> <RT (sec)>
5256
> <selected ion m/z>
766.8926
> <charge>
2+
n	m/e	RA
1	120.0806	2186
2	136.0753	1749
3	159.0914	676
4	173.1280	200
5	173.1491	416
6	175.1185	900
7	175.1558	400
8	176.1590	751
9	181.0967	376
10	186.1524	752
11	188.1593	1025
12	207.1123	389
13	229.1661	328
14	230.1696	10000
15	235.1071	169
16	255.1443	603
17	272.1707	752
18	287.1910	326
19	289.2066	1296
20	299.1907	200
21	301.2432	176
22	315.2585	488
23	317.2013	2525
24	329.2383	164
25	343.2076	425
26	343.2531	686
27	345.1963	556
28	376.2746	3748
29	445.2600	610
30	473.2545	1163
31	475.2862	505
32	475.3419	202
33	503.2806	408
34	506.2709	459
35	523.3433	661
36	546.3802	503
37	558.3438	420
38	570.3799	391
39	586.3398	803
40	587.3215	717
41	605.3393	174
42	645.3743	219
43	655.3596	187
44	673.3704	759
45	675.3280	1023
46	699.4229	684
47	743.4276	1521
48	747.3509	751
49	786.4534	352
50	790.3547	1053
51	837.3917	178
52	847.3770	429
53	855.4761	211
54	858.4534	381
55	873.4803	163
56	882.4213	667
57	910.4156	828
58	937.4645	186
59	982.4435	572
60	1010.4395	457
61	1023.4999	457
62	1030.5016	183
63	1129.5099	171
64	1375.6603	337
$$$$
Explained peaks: {"376.2746": "y1", "523.3433": "y2", "743.4276": "y4", "858.4534": "y5", "1030.5016": "y7", "317.2013": "b1", "503.2806": "b2", "675.3280": "b4", "790.3547": "b5", "847.3770": "b6", "1010.4395": "b7", "289.2066": "a1", "475.2862": "a2", "982.4435": "a7", "120.0806": "imm(F)", "136.0753": "imm(Y)", "159.0914": "imm(W)", "230.1696": "whole tag"}
Potential peptides:
- [TMT6plex]-SWGDDGYFK[TMT6plex] [firm]
Explained intensity: 58% | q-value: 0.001 | Precursor neutral mass: 1531.771 Da

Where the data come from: The proteins underwent trypsin digestion. The peptide ions were fragmented by HCD; the mass spectrometer was Q Exactive.